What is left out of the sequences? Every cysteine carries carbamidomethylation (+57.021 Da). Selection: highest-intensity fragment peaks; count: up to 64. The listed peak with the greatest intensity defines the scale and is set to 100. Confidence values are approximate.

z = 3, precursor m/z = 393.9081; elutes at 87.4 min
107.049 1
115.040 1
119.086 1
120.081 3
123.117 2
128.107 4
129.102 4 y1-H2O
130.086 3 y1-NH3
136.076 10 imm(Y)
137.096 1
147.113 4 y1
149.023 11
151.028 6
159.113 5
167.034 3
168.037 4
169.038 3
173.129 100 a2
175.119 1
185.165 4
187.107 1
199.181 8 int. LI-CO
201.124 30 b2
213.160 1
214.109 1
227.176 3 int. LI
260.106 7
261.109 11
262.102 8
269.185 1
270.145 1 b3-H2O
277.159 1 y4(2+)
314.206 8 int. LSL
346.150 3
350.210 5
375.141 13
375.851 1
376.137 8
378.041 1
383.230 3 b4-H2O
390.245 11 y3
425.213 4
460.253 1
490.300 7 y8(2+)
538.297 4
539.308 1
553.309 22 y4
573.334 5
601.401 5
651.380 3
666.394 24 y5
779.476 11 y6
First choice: SLSLILYSRK - 99%
PTMs: none
Theoretical neutral mass: 1178.7023 Da
Precursor error: +0.1 ppm
Bond coverage: 6 of 9
Protein match: Vitamin D-binding protein (Gc, P21614)
Location: 42-51
Protein's organism: Mus musculus
Observed mass: 1178.702 Da
Stretches of unproven order: S1-L2, S3-L4, S8-R9

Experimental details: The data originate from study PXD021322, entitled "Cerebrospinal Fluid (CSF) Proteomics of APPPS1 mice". The sample comes from Mus musculus. Protein digestion was performed with trypsin. The peptide ions were fragmented by HCD; the mass spectrometer was Q Exactive.